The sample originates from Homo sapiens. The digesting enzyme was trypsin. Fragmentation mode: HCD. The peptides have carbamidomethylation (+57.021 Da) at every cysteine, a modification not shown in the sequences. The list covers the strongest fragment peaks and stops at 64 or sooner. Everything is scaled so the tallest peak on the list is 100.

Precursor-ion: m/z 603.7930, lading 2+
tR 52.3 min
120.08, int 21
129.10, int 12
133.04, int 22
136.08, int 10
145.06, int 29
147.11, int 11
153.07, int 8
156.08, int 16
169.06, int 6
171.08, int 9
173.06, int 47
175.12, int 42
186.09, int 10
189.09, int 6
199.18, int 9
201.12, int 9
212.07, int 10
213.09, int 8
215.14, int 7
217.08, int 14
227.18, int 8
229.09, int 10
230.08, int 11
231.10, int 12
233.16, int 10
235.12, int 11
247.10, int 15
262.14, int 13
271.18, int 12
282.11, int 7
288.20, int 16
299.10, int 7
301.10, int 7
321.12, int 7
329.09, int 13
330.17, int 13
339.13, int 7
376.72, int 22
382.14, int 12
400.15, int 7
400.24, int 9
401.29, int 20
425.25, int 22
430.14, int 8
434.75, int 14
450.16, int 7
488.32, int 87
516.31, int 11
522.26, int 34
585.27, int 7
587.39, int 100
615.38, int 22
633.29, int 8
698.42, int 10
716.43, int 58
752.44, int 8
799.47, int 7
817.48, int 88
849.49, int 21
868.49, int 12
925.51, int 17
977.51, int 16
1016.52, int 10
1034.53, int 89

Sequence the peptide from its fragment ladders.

The precursor m/z of 603.7930 at charge 2+ translates to a neutral mass of 1205.571 Da.

Reading the y ions from the C-terminus, with water plus a proton (19.018) as the start:
y1 175.12: +156.10 = R
y2 288.20: +113.08 = L/I
y3 401.29: +113.09 = L/I
y4 488.32: +87.03 = S
y5 587.39: +99.07 = V
y6 716.43: +129.04 = E
y7 817.48: +101.05 = T
y8 977.51: +160.03 = C(+57.02)
y9 1034.53: +57.02 = G
End of the y ladder to MH+: 172.05 = a gap, perhaps D + G

b series | from N-terminus | start H+ (1.007):
b 173.06: +172.05 = a gap, perhaps D + G
b 230.08: +57.02 = G

These singly charged ions give only part of the sequence: <172.05>GCTEVSLLR. Each L may be isoleucine.

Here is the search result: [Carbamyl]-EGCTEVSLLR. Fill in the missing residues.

The gap of 172.05 is [Carbamyl]-E, calculated 172.048.
The whole peptide comes to 1205.571 Da, against 1205.571 measured.

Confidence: 99%
Marked peaks: imm C(cam) = 133.04, a1+ = 145.06, b1+ = 173.06, y1+ = 175.12, LL-CO internal = 199.18, SL internal = 201.12, b2-H2O+ = 212.07, TE-H2O internal = 213.09, LL internal = 227.18, b2+ = 230.08, TE internal = 231.10, y2-NH3+ = 271.18, y2+ = 288.20, TEV internal = 330.17, y7-H2O++ = 400.24, y3+ = 401.29, y4+ = 488.32, y5+ = 587.39, y6-H2O+ = 698.42, y6+ = 716.43, y7-H2O+ = 799.47, y7+ = 817.48, y8+ = 977.51, y9-H2O+ = 1016.52, y9+ = 1034.53